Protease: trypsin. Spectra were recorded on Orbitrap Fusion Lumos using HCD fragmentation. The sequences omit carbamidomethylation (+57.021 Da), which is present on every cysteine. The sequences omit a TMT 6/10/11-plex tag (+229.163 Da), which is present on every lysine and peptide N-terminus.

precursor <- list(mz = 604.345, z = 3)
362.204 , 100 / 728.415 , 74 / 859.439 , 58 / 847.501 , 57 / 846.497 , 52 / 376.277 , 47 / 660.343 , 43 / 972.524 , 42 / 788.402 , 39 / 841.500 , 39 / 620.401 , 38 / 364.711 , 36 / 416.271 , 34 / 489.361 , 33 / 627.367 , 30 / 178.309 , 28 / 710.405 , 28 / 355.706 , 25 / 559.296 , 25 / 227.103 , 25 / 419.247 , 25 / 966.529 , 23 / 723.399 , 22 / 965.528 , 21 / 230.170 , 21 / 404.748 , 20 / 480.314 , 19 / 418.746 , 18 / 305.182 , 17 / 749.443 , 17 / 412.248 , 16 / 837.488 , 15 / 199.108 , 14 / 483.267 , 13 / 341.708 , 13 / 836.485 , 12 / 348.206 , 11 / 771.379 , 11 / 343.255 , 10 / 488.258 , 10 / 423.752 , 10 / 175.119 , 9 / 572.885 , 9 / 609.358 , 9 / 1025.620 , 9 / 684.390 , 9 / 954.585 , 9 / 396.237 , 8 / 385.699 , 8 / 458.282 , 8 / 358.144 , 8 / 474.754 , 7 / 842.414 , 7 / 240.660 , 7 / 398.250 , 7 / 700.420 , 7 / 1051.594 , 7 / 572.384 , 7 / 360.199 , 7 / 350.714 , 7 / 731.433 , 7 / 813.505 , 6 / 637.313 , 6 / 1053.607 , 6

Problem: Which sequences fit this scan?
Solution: {"IHENLEPEMIK": "99%"}

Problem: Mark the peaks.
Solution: y1 = 376.28; y2 = 489.36; y3 = 620.40; y4 = 749.44; y5 = 846.50; y5^2 = 423.75; b1 = 343.26; b2 = 480.31; b2^2 = 240.66; b3 = 609.36; b3^2 = 305.18; b4 = 723.40; b4^2 = 362.20; b5 = 836.49; b5^2 = 418.75; b6 = 965.53; b6^2 = 483.27; y4-18 = 731.43; b6-17^2 = 474.75; int PEM = 358.14; tag ion = 230.17; y5 isotope = 847.50; b6 isotope = 966.53